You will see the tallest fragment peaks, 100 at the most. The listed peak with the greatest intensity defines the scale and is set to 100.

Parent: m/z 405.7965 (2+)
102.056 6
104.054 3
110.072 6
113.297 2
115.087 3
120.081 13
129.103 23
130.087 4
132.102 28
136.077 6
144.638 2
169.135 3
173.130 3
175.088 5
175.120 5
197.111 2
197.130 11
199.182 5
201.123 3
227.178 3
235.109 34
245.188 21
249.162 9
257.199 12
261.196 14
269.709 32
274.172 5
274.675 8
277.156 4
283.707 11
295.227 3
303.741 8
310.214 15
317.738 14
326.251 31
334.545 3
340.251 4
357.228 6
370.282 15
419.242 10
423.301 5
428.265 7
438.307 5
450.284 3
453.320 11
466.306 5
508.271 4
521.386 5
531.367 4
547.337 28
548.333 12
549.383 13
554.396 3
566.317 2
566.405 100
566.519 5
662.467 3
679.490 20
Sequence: KKPVIIL
Confidence in the match: moderate
Neutral mass: 809.578 Da
Explained peaks:
y1+: 132.102
internal-PV-CO: 169.135
internal-PV: 197.130
y2-H2O+: 227.178
y2+: 245.188
b2+: 257.199
b5++: 283.707
internal-PVI: 310.214
b6++: 340.251
internal-PVII: 423.301
internal-KPVI: 438.307
b4+: 453.320
b5-NH3+: 549.383
y5+: 554.396
b5+: 566.405
b6-NH3+: 662.467
b6+: 679.490

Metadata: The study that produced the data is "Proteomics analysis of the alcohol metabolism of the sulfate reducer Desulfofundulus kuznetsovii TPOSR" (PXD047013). Organism(s): Desulfofundulus sp. TPOSR. Sample details: strain: TPOSR (DSM 110707); genome: GCF_011393055.1; material: cells; treatment: methanol (20 mM) as electron donor; time: mid-exponential phase. Protease: trypsin. Tandem mass spectra were obtained on Orbitrap Exploris 480 by means of HCD fragmentation.